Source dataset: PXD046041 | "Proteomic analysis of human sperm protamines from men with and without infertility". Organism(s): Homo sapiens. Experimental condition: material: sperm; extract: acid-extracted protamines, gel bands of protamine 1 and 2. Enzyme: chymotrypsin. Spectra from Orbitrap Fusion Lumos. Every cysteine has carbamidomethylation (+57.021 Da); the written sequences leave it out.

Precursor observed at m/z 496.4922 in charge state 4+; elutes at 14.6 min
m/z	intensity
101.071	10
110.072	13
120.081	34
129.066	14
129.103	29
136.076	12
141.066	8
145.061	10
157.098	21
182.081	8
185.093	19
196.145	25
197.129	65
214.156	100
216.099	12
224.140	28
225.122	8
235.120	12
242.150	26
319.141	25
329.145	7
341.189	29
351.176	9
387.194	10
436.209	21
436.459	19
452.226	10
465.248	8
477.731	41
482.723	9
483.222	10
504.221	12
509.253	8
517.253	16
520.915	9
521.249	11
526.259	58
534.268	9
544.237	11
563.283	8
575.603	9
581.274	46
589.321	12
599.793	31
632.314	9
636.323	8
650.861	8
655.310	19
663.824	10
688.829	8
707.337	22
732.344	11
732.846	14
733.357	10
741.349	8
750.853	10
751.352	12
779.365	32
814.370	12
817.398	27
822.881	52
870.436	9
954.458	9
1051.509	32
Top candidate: QLPSGSSQFPHGQKGQHY
Posterior probability: 0.99
Close rivals: none
Elemental formula: C87H127N27O27
Calculated monoisotopic mass: 1981.9395 Da
Intensity explained: 70%
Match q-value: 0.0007
Protein's organism: Homo sapiens
Measured neutral mass: 1981.940 Da
Residues whose order the peaks leave open: Q1-L2, G12-Q13, G15-Q16
Peaks accounted for: 101.071 = a1, 110.072 = imm H, 120.081 = imm F, 136.076 = imm Y, 145.061 = int(SG), 157.098 = int(PS-28), 182.081 = y1, 185.093 = int(PS), 214.156 = a2, 216.099 = int(SQ), 224.140 = b2-18, 225.122 = b2-17, 235.120 = int(PH), 242.150 = b2, 319.141 = y2, 329.145 = int(PSGS), 351.176 = y9^3+, 436.209 = y16^4+, 436.459 = y16^4+ isotope, 465.248 = b5-18, 477.731 = y8^2+, 504.221 = y4, 526.259 = y9^2+, 544.237 = int(PSGSSQ), 581.274 = y16^3+, 599.793 = y10^2+, 632.314 = y5, 655.310 = y11-17^2+, 663.824 = y11^2+, 707.337 = y12^2+, 750.853 = y13^2+, 751.352 = y13^2+ isotope, 779.365 = y14^2+, 814.370 = y15-17^2+, 817.398 = y7, 822.881 = y15^2+, 954.458 = y8, 1051.509 = y9